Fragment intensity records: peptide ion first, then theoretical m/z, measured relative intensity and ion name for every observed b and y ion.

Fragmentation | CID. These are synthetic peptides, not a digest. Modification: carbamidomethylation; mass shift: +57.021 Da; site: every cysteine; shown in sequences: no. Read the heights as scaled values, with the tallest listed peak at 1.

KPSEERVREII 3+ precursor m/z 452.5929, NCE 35
132.102=0.01 y1
157.097=0.01 b3^2+
226.155=0.01 b2
245.186=0.01 y2
286.140=0.01 b5^2+
313.187=0.01 b3
315.203=0.01 y5^2+
364.190=0.01 b6^2+
374.229=0.01 y3
393.253=0.03 y6^2+
442.230=0.02 b4
457.775=0.07 y7^2+
522.296=0.01 y8^2+
530.330=0.01 y4
556.296=0.01 b9^2+
565.812=0.07 y9^2+
571.272=0.01 b5
614.338=1.00 y10^2+
629.398=0.01 y5
727.373=0.01 b6
785.499=0.01 y6
914.542=0.01 y7
982.543=0.01 b8
1130.616=0.01 y9

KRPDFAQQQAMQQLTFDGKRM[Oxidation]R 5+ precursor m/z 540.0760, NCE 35
160.090=0.01 y3^3+
166.433=0.01 b4^3+
175.119=0.02 y1
202.788=0.01 y4^3+
215.455=0.01 b5^3+
221.795=0.01 y5^3+
239.134=0.02 b6^3+
249.145=0.01 b4^2+
260.138=0.03 y6^3+
281.821=0.01 b7^3+
285.203=0.02 b2
309.161=0.01 y7^3+
322.154=0.01 y2
324.507=0.06 b8^3+
332.190=0.05 y5^2+
342.843=0.04 y8^3+
358.198=0.04 b6^2+
367.193=0.13 b9^3+
380.538=0.05 y9^3+
382.256=0.01 b3
389.703=0.02 y6^2+
390.872=0.27 b10^3+
422.227=0.08 b7^2+
423.224=0.05 y10^3+
434.552=0.06 b11^3+
463.237=0.10 y7^2+
465.910=0.12 y11^3+
477.238=0.24 b12^3+
478.255=0.08 y3
486.257=0.11 b8^2+
497.283=0.05 b4
509.590=0.06 y12^3+
513.761=0.60 y8^2+
519.925=0.35 b13^3+
533.269=0.04 y13^3+
550.286=0.22 b9^2+
570.303=0.74 y9^2+
585.804=1.00 b10^2+
591.302=0.09 b15^3+
606.350=0.02 y4
618.642=0.04 y15^3+
634.332=0.61 y10^2+
640.325=0.03 b16^3+
644.352=0.07 b5
651.325=0.59 b11^2+
661.328=0.06 y16^3+
663.372=0.05 y5
678.667=0.03 b17^3+
698.362=0.40 y11^2+
715.354=0.29 b12^2+
715.389=0.29 b6
734.030=0.03 y18^3+
740.372=0.01 b19^3+
763.882=0.19 y12^2+
772.372=0.03 y19^3+
778.399=0.01 y6
779.383=0.42 b13^2+
792.406=0.03 b20^3+
799.401=0.08 y13^2+
835.925=0.02 b14^2+
841.418=0.01 b21^3+
843.447=0.01 b7
856.757=0.01 y21^3+
863.430=0.01 y14^2+
886.449=0.01 b15^2+
925.467=0.01 y7
927.459=0.01 y15^2+
971.506=0.01 b8
991.488=0.01 y16^2+
1017.497=0.01 b17^2+
1026.515=0.01 y8
1099.564=0.01 b9
1100.541=0.01 y18^2+
1158.055=0.01 y19^2+
1206.581=0.01 y20^2+
1301.642=0.01 b11

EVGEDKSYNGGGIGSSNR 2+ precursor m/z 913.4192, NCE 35
286.140=0.01 b3
289.162=0.01 y2
376.194=0.07 y3
415.182=0.01 b4
459.723=0.01 y10^2+
463.226=0.09 y4
511.725=0.01 b9^2+
520.247=0.40 y5
530.209=0.06 b5
540.236=0.01 b10^2+
541.255=0.01 y11^2+
568.746=0.01 b11^2+
597.257=0.01 b12^2+
633.331=0.10 y6
648.818=0.56 y13^2+
658.304=0.07 b6
682.310=0.02 b14^2+
690.353=0.13 y7
706.332=0.44 y14^2+
745.336=0.08 b7
747.374=0.20 y8
769.342=0.01 b16^2+
770.853=0.03 y15^2+
799.364=0.83 y16^2+
804.396=0.51 y9
826.363=0.01 b17^2+
848.898=0.57 y17^2+
918.439=0.10 y10
1022.443=0.11 b9
1079.464=0.04 b10
1081.502=0.49 y11
1136.485=0.03 b11
1168.534=1.00 y12
1193.507=0.02 b12
1296.629=0.26 y13
1306.591=0.06 b13
1363.612=0.02 b14
1411.656=0.11 y14
1450.645=0.01 b15
1537.677=0.01 b16
1540.699=0.01 y15
1597.720=0.03 y16
1651.719=0.03 b17

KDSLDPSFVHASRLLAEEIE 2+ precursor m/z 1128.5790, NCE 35
331.161=0.01 b3
390.187=0.01 y3
444.245=0.01 b4
519.230=0.01 y4
559.272=0.64 b5
563.780=0.01 b10^2+
590.267=0.02 y5
599.299=0.01 b11^2+
634.336=0.01 y11^2+
656.325=0.01 b6
703.351=0.01 y6
720.865=0.01 b13^2+
743.357=0.01 b7
757.404=0.01 y13^2+
777.407=0.02 b14^2+
800.920=0.01 y14^2+
816.435=0.02 y7
833.949=0.13 b15^2+
849.446=0.14 y15^2+
869.468=0.16 b16^2+
890.425=0.05 b8
906.960=0.02 y16^2+
933.989=0.29 b17^2+
963.502=0.02 y17^2+
972.536=0.05 y8
989.494=0.20 b9
998.510=0.48 b18^2+
1007.018=0.38 y18^2+
1055.052=1.00 b19^2+
1059.568=0.10 y9
1064.531=0.14 y19^2+
1130.605=0.02 y10